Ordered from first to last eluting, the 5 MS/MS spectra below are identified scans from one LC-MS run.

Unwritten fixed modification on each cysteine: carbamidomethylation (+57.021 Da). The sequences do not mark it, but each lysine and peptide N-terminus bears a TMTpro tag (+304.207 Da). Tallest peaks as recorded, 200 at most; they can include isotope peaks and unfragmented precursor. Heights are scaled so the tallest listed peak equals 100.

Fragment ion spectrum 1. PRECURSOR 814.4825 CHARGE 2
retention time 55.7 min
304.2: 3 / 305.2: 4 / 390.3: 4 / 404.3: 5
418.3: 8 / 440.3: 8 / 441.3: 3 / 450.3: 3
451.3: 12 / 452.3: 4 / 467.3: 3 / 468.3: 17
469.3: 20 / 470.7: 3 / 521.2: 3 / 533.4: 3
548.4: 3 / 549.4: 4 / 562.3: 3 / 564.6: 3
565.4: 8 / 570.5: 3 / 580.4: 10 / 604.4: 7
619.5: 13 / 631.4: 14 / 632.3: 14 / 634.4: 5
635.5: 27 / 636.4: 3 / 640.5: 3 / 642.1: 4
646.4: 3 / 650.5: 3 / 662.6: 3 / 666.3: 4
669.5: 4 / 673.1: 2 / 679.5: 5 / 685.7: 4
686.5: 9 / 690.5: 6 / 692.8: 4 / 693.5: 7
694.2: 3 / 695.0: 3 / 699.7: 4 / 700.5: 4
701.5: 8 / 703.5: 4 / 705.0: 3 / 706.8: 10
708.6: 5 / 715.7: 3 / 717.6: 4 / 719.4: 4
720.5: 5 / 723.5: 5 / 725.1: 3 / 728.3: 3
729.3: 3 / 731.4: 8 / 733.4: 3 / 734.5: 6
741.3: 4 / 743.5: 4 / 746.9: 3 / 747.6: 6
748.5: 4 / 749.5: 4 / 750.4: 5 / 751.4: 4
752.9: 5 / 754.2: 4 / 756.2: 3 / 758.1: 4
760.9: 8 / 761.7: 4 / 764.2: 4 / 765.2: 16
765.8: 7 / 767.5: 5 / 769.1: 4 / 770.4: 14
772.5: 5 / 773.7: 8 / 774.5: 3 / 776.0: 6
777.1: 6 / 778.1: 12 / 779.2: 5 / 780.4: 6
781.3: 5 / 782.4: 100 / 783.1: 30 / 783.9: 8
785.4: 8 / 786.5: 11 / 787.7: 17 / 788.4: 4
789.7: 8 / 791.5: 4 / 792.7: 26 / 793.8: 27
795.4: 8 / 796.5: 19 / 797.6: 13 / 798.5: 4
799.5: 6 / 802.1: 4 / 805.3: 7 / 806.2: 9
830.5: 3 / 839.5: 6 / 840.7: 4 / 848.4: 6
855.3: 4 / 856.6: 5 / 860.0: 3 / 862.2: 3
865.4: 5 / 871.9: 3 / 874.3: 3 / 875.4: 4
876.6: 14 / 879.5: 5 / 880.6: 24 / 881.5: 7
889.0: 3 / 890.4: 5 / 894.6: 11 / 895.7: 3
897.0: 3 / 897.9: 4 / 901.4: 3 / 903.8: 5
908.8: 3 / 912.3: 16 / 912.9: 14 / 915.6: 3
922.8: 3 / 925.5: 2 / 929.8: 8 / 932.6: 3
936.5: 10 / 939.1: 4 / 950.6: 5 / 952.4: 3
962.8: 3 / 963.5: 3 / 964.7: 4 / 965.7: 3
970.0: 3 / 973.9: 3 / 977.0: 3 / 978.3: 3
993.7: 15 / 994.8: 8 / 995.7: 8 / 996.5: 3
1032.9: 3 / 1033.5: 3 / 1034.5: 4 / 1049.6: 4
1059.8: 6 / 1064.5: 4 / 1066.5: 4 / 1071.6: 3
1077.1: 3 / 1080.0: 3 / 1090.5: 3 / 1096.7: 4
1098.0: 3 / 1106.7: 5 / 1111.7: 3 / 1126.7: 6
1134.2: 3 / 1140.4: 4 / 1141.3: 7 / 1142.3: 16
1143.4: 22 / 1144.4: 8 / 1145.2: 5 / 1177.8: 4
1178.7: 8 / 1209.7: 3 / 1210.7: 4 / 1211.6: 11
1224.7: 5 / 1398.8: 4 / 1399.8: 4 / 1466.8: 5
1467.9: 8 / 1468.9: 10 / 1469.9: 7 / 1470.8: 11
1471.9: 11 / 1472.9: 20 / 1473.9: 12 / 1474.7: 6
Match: VETLM[+15.9949]VPSK
Posterior probability: 90%
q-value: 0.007
Peak assignments: y1+ = 451.3 | y3+ = 635.5 | y4+ = 734.5 | y8+ = 1224.7 | b1+ = 404.3 | b2+ = 533.4 | b3+ = 634.4 | b5+ = 894.6 | b6+ = 993.7 | y1+ isotope = 452.3 | y3+ isotope = 636.4 | b5+ isotope = 895.7

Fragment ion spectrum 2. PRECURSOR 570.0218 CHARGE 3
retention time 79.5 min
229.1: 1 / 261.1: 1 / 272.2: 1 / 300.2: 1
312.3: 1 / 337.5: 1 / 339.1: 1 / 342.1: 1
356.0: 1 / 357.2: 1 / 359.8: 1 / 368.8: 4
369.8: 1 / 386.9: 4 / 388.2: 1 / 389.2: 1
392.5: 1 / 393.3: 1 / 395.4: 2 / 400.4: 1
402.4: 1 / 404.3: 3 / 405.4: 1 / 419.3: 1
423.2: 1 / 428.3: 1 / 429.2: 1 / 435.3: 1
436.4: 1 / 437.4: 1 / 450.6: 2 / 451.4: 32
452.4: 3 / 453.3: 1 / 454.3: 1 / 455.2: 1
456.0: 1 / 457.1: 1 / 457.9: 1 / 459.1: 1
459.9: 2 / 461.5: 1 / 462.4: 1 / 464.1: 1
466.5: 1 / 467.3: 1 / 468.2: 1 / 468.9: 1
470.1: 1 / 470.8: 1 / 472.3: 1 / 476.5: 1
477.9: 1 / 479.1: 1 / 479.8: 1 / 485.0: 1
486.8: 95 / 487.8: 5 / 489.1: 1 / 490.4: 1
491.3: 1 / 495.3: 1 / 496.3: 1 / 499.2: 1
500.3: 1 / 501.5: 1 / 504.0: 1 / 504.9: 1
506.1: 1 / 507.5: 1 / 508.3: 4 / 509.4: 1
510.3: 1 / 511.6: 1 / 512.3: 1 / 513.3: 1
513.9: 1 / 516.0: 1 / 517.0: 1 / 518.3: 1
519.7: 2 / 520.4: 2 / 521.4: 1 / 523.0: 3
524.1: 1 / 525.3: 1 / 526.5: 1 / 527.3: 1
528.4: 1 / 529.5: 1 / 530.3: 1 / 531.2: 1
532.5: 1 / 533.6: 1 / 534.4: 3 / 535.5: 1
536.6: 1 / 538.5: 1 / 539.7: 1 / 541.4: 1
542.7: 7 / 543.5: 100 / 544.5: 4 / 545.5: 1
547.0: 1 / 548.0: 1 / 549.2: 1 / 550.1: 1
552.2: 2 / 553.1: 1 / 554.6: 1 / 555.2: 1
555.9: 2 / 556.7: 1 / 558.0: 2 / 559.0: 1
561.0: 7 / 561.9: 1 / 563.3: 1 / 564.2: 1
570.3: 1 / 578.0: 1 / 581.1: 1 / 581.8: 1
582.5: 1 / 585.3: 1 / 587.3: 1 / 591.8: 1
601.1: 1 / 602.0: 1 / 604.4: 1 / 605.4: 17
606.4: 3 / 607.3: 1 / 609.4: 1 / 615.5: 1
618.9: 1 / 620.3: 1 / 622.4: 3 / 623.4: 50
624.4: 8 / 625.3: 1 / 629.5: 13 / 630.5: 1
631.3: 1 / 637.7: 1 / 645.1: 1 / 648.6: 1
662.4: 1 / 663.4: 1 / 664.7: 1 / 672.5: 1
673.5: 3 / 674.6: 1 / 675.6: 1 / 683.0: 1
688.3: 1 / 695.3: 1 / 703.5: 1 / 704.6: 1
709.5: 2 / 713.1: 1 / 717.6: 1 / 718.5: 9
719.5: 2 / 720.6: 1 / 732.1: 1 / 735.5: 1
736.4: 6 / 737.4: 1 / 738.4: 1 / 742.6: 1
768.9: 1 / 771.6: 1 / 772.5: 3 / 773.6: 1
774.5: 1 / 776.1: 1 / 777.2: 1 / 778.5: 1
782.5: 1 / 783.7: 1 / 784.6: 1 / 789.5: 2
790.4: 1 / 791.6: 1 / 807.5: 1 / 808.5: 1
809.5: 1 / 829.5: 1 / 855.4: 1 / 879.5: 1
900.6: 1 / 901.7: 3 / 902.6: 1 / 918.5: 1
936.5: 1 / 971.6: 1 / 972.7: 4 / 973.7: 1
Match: EPVLSAAIATK
Posterior probability: 99%
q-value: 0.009
Peak assignments: y1+ = 451.4 | y3+ = 623.4 | y4+ = 736.4 | y4++ = 368.8 | y5++ = 404.3 | b6+ = 901.7 | b7+ = 972.7 | b7++ = 486.8 | b8++ = 543.5 | y3-H2O+ = 605.4 | y4-H2O+ = 718.5 | y5-H2O++ = 395.4 | y1+ isotope = 452.4 | y3+ isotope = 624.4 | y4-H2O+ isotope = 719.5 | y4+ isotope = 737.4 | b6+ isotope = 902.6 | b7+ isotope = 973.7

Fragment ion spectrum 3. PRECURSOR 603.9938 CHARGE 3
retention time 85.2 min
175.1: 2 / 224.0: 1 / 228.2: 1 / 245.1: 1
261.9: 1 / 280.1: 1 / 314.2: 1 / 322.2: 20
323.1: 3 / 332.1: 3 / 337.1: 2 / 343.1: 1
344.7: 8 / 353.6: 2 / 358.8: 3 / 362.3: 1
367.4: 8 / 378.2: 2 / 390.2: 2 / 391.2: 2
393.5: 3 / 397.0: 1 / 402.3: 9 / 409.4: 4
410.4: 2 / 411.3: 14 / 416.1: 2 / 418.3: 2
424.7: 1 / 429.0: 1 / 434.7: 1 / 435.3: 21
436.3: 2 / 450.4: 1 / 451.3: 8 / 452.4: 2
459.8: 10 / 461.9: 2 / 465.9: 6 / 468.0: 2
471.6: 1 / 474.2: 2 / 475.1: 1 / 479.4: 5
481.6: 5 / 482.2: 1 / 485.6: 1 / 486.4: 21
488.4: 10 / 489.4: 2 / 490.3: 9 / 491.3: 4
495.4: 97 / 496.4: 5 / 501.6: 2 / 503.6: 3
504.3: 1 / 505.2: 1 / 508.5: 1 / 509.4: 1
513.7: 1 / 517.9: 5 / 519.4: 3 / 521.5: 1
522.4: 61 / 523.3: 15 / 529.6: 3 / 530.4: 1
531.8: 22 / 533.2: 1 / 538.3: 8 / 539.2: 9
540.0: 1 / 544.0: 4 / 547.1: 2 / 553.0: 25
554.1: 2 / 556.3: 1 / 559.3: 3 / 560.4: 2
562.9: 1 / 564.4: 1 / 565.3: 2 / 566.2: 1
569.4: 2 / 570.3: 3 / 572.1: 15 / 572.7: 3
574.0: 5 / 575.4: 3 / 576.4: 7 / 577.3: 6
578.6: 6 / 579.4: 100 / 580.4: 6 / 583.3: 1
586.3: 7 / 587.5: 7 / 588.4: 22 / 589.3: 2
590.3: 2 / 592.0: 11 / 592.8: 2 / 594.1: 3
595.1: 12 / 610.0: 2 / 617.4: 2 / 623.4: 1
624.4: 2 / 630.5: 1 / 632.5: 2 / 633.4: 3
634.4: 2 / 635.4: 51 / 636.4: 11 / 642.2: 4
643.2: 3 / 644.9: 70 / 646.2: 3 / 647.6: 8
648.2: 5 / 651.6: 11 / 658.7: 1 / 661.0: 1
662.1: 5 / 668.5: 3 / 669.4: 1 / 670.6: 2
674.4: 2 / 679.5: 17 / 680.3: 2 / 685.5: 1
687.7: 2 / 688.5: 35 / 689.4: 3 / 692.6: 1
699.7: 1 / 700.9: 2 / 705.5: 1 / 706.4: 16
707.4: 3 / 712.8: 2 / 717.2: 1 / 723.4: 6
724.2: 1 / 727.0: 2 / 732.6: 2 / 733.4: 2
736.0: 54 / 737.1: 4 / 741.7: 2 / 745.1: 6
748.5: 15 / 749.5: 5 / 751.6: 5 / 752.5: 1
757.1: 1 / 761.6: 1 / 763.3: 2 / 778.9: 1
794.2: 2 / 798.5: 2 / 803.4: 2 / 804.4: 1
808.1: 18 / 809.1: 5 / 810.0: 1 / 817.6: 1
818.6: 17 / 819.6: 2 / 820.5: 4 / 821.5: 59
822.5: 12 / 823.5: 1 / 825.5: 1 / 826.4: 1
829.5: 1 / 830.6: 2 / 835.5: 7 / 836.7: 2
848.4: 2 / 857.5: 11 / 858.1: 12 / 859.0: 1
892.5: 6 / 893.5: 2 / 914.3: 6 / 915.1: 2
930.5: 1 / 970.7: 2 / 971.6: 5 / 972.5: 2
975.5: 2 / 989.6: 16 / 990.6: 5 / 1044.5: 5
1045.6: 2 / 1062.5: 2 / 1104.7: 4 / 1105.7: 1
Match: GQSEDPGSLLSLFR
Posterior probability: 99%
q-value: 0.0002
Peak assignments: y2+ = 322.2 | y3+ = 435.3 | y4+ = 522.4 | y5+ = 635.4 | y6+ = 748.5 | y7+ = 835.5 | y8+ = 892.5 | y9+ = 989.6 | y9++ = 495.4 | y10+ = 1104.7 | y10++ = 553.0 | b2+ = 490.3 | b4+ = 706.4 | b5+ = 821.5 | b5++ = 411.3 | b6++ = 459.8 | b7++ = 488.4 | b8+ = 1062.5 | b8++ = 531.8 | b9++ = 588.4 | b10++ = 644.9 | b11++ = 688.5 | b13++ = 818.6 | y9-H2O++ = 486.4 | b3-H2O+ = 559.3 | b8-H2O+ = 1044.5 | b9-H2O++ = 579.4 | b11-H2O++ = 679.5 | b12-H2O++ = 736.0 | y3+ isotope = 436.3 | y4+ isotope = 523.3 | y5+ isotope = 636.4 | b4+ isotope = 707.4 | y6+ isotope = 749.5 | b5+ isotope = 822.5 | y7+ isotope = 836.7 | y8+ isotope = 893.5 | y9+ isotope = 990.6 | b8-H2O+ isotope = 1045.6 | y10+ isotope = 1105.7

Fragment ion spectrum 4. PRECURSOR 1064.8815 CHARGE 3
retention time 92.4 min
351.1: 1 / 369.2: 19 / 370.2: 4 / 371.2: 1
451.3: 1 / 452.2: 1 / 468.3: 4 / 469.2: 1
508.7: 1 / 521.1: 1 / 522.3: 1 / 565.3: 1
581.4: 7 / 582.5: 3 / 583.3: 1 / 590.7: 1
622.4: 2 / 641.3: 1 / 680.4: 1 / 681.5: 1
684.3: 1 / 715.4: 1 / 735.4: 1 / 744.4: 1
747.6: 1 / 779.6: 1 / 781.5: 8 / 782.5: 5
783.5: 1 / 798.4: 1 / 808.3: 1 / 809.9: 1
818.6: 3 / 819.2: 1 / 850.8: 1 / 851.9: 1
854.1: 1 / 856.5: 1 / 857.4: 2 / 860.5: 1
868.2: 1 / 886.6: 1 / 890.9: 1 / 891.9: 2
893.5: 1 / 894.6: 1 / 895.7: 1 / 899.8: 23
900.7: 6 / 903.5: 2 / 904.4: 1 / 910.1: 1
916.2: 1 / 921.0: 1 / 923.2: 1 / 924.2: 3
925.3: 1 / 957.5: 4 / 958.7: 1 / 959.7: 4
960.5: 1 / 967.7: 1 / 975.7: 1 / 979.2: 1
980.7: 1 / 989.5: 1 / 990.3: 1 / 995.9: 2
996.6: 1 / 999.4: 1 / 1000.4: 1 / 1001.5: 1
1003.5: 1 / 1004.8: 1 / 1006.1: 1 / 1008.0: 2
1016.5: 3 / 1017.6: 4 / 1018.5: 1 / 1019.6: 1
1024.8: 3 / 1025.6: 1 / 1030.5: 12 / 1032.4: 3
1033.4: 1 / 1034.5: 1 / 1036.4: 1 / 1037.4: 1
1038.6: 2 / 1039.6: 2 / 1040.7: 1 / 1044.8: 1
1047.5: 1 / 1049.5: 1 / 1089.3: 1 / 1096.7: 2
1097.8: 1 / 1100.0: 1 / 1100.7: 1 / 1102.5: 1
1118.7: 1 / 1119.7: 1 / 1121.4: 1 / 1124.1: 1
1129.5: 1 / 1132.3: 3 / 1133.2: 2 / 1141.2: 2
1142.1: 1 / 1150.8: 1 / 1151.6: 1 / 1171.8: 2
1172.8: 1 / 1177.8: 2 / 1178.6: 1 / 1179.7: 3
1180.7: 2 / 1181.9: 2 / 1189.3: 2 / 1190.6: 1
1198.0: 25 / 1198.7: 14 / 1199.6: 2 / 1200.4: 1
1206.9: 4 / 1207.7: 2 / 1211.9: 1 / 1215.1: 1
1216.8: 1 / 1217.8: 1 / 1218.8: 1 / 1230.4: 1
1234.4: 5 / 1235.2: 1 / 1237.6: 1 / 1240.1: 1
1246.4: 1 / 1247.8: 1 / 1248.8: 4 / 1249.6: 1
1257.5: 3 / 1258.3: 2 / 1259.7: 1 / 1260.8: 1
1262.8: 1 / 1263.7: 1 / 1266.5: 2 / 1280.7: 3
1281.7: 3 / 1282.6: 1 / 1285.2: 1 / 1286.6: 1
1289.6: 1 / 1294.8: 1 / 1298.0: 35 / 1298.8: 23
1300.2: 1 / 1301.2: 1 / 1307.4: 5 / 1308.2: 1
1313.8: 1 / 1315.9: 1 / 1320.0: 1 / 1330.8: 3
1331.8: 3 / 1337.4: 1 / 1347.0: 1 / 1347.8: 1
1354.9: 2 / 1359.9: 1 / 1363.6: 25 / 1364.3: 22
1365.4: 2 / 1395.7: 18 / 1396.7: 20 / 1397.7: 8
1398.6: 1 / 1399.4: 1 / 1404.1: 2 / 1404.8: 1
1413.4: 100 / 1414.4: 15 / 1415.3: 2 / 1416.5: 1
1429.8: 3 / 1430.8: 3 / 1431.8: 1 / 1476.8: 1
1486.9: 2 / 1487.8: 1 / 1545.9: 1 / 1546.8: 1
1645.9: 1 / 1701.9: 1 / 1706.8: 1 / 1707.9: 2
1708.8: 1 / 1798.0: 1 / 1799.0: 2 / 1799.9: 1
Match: YFCQLYTDPPQESYTTITVLVPPR
Posterior probability: 99%
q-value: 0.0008
Peak assignments: y3+ = 369.2 | y5+ = 581.4 | y7+ = 781.5 | y10+ = 1096.7 | y16++ = 899.8 | b5+ = 1016.5 | b6+ = 1179.7 | b8+ = 1395.7 | b12++ = 924.2 | b16-H2O++ = 1141.2 | b19-H2O++ = 1298.0 | b17-H2O++ or b17-NH3++ = 1198.0 | y23++ or b20++ = 1363.6 | y3+ isotope = 370.2 | y5+ isotope = 582.5 | y7+ isotope = 782.5 | y10+ isotope = 1097.8 | b6+ isotope = 1180.7 | b8+ isotope = 1396.7

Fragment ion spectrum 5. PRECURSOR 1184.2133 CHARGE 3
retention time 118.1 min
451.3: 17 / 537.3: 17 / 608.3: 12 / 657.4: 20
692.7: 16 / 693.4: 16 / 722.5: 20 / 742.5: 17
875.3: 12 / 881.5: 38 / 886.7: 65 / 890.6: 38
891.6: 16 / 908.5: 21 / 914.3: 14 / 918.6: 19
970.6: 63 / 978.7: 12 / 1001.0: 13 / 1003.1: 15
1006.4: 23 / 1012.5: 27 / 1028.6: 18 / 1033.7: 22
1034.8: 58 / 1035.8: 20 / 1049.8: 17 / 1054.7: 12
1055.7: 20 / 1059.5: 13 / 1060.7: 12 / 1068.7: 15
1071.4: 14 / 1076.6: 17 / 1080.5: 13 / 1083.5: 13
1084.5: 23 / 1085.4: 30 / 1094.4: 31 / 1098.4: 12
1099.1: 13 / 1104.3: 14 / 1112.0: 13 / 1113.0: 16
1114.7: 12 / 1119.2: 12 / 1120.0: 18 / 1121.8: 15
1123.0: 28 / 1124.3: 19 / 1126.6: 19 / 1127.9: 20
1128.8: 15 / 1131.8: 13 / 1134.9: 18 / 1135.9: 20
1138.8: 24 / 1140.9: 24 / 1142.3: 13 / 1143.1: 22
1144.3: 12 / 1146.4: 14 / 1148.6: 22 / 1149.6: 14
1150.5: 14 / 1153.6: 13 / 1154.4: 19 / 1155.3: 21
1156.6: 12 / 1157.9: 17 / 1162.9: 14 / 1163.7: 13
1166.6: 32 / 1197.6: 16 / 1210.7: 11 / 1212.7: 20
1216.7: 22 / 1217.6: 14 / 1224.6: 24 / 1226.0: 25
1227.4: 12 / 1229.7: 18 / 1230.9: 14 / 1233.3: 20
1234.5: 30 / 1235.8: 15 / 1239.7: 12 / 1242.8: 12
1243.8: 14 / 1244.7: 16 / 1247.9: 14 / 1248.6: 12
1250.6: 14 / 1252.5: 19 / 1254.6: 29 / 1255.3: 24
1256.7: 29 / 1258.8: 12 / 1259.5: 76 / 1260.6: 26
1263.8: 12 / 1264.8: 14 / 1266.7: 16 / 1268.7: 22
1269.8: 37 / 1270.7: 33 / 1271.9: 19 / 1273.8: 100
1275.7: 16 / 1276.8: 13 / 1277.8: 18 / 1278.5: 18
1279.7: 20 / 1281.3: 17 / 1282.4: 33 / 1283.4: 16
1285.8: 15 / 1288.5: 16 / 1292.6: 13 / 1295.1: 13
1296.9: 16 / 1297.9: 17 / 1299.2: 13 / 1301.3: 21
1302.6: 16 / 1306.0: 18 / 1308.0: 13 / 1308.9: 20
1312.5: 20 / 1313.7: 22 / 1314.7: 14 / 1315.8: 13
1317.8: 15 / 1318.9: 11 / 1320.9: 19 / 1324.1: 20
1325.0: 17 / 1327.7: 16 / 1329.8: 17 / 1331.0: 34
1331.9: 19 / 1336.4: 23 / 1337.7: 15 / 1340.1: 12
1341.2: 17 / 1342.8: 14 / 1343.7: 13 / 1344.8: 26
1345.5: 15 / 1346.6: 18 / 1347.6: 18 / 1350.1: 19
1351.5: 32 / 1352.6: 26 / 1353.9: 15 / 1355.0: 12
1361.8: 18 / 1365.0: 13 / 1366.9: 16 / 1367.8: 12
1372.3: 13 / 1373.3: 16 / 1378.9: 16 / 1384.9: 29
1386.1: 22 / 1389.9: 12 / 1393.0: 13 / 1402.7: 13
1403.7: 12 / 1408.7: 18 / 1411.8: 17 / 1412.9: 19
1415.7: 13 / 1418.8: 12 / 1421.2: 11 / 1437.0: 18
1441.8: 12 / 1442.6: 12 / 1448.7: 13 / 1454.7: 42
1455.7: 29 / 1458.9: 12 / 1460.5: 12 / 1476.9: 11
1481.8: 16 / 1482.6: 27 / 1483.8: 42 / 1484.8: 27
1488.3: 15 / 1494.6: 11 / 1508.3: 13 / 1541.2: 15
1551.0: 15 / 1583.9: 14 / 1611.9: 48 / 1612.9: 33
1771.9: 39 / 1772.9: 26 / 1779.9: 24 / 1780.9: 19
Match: QFAAWFEEAVQCPDIGEANAMCLATCTR
Posterior probability: 90%
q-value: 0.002
Peak assignments: y4+ = 537.3 | y5+ = 608.3 | y7+ = 881.5 | y8+ = 1012.5 | y9+ = 1083.5 | y10+ = 1197.6 | y11+ = 1268.7 | y13+ = 1454.7 | y16+ = 1779.9 | y16++ = 890.6 | y17++ = 970.6 | y18++ = 1034.8 | y22++ = 1248.6 | b4+ = 722.5 | b5+ = 908.5 | b6+ = 1055.7 | b8+ = 1313.7 | b10+ = 1483.8 | b11+ = 1611.9 | b12+ = 1771.9 | b12++ = 886.7 | b17++ = 1142.3 | y11-H2O+ = 1250.6 | b7-H2O+ = 1166.6 | b8+ isotope = 1314.7 | y13+ isotope = 1455.7 | b10+ isotope = 1484.8 | b11+ isotope = 1612.9 | b12+ isotope = 1772.9 | y16+ isotope = 1780.9

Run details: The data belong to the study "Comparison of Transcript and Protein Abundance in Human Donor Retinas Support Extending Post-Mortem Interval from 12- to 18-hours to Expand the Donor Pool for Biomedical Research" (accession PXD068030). The analysed material came from Homo sapiens. The sample: material: retina (macular punch inferior to fovea); mixed in multiplex: post-mortem interval 12 h and 18 h, 7 donors; fraction: high pH fraction 29% acetonitrile. The proteins had been digested by trypsin. MS2 spectra: CID, acquired on Orbitrap Eclipse. MS2 resolution: low (0.5 m/z tolerance).